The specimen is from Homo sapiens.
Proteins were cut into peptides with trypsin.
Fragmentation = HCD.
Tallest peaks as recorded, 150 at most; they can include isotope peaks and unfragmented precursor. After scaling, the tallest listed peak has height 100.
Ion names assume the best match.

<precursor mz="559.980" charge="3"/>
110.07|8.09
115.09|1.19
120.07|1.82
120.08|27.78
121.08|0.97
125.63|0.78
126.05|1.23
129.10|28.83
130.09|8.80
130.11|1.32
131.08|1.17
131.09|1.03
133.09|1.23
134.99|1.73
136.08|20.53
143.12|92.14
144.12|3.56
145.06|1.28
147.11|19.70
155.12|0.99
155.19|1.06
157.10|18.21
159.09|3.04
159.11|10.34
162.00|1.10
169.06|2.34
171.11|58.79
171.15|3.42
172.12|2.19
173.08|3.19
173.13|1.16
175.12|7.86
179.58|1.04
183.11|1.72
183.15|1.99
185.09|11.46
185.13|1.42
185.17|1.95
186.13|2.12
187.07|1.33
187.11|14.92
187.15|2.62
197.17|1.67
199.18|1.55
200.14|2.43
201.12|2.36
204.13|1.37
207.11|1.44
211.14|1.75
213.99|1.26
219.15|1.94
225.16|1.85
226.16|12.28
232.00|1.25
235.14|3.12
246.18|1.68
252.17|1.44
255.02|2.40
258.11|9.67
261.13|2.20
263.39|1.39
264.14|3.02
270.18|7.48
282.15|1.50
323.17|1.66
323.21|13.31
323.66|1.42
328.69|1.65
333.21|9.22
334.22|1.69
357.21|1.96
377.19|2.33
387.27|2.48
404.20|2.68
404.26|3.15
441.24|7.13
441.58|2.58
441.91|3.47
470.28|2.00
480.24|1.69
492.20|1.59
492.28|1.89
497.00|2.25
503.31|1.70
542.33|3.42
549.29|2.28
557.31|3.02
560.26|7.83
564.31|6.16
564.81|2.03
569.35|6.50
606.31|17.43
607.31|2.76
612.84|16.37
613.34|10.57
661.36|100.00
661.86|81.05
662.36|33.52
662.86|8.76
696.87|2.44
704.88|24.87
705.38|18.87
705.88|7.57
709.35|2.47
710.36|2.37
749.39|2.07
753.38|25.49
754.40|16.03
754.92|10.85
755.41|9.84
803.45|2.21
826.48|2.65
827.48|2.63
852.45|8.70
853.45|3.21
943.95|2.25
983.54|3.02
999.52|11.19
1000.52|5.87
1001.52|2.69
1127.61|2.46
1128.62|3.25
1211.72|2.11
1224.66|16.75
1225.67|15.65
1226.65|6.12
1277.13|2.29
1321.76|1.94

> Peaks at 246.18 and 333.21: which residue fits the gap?
Subtraction gives 87.03, which matches the residue mass of serine (S) (87.03).

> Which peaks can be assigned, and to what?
{"147.11": "y(1) +K", "246.18": "y(2) +V", "333.21": "y(3) +S", "549.29": "y(5) +SE", "606.31": "y(6) +G", "753.38": "y(7) +F", "377.19": "y(7)^2+", "852.45": "y(8) +V", "999.52": "y(9) +F", "1127.61": "y(10) +K", "564.31": "y(10)^2+", "1224.66": "y(11) +P", "612.84": "y(11)^2+", "661.36": "y(12)^2+ +P", "704.88": "y(13)^2+ +S", "171.11": "b(2) +AV", "270.18": "b(3) +V", "357.21": "b(4) +S", "826.48": "b(8)", "129.10": "y(1)-18", "130.09": "y(1)-17", "252.17": "b(3)-18", "143.12": "a(2)", "145.06": "int. GS", "157.10": "int. SP-28", "159.11": "int. VS-28", "185.09": "int. SP", "187.11": "int. VS", "226.16": "int. PK", "264.14": "int. SPP-18", "282.15": "int. SPP", "323.21": "int. PPK", "470.28": "int. PPKF", "569.35": "int. PPKFV", "120.08": "imm(F)", "121.08": "imm(F) iso1", "130.11": "y(1)-18 iso1", "131.09": "y(1)-17 iso1", "144.12": "a(2) iso1", "172.12": "b(2) iso1", "334.22": "y(3) iso1", "564.81": "y(10)^2+ iso1", "607.31": "y(6) iso1", "613.34": "y(11)^2+ iso1", "661.86": "y(12)^2+ iso1", "662.36": "y(12)^2+ iso2", "662.86": "y(12)^2+ iso3", "705.38": "y(13)^2+ iso1", "705.88": "y(13)^2+ iso2", "827.48": "b(8) iso1", "853.45": "y(8) iso1", "1000.52": "y(9) iso1", "1001.52": "y(9) iso2", "1128.62": "y(10) iso1", "1225.67": "y(11) iso1"}

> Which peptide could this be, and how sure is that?
AVVSPPKFVFGSESVK
Confidence: 0.99

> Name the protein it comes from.
RANBP2-like and GRIP domain-containing protein 1 (RGPD1, P0DJD0), residues 1516 to 1531 (other genes whose proteins hold it: 4).